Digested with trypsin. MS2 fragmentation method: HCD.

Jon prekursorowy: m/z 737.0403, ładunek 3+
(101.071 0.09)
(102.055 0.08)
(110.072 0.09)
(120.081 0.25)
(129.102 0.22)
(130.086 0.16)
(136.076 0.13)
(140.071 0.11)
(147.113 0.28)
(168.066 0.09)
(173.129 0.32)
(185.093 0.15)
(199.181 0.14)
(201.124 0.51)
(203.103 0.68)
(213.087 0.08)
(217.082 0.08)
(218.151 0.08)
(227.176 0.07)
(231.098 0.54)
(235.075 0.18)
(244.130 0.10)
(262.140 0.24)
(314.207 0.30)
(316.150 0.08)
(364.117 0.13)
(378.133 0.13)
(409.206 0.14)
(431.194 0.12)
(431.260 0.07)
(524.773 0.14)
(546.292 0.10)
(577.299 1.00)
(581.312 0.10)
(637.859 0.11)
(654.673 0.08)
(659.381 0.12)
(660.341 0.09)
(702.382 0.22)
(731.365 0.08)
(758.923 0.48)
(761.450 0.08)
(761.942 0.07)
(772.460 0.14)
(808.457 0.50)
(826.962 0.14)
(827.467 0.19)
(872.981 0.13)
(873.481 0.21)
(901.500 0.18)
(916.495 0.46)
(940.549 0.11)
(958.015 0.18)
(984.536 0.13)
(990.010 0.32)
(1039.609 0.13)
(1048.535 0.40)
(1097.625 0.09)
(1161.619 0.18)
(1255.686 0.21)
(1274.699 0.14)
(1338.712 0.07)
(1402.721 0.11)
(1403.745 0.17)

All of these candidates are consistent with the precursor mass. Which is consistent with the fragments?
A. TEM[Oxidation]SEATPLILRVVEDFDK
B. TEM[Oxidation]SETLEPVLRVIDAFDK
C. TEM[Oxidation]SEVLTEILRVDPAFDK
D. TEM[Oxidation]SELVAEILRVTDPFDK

Best fit: C

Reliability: 0.98
What each peak is: 102.055 (imm E), 120.081 (imm F), 129.102 (y1-H2O), 130.086 (y1-NH3), 147.113 (y1), 199.181 (int(IL-CO)), 203.103 (a2), 213.087 (b2-H2O), 217.082 (int(SE)), 227.176 (int(IL)), 231.098 (b2), 235.075 (int(M[Oxidation]S)), 244.130 (y2-H2O), 262.140 (y2), 314.207 (int(VLT)), 316.150 (int(SEV)), 364.117 (int(EM[Oxidation]S)), 378.133 (b3), 409.206 (y3), 431.194 (int(DPAF)), 577.299 (y5), 660.341 (y17+++), 702.382 (y12++), 731.365 (precursor-NH3+++), 758.923 (y13++), 808.457 (y14++), 872.981 (y15++), 873.481 (y15++ M+1), 916.495 (y16++), 958.015 (y17-CH4SO++), 990.010 (y17++), 1403.745 (y12)